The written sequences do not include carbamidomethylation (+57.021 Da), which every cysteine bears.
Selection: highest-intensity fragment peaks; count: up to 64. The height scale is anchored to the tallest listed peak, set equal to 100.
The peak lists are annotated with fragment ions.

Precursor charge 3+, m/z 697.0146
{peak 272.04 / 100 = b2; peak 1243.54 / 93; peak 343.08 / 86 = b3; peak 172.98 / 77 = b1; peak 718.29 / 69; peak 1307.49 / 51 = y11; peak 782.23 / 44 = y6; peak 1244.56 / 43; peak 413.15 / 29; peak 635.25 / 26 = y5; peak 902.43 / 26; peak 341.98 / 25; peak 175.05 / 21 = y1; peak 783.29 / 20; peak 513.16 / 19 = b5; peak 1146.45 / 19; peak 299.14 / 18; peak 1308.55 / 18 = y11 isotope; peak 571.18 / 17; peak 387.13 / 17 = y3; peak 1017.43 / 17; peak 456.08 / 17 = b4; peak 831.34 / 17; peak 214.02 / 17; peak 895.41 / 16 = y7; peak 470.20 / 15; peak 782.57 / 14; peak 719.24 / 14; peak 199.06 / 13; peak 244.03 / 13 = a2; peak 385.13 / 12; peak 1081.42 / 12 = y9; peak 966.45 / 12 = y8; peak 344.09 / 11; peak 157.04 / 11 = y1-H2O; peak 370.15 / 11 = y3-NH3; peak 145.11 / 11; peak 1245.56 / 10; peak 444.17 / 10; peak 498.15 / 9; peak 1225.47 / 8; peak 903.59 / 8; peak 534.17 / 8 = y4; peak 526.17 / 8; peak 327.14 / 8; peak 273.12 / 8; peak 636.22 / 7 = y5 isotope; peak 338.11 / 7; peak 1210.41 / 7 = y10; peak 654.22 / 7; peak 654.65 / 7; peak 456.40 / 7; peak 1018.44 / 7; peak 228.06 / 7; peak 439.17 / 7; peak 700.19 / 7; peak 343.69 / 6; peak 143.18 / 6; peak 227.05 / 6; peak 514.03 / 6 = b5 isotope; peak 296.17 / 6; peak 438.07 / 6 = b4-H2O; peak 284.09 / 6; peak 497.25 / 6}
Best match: [Carbamyl]-EVALGVGIPEDAIFTM[Oxidation]PDR (90%)
Formula: C91H145N23O31S; Error: +1.1 ppm; Intensity explained: 47%

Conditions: Proteins were digested with trypsin. The fragmentation method was HCD. Fragment masses are of low resolution, good to about 0.5 m/z.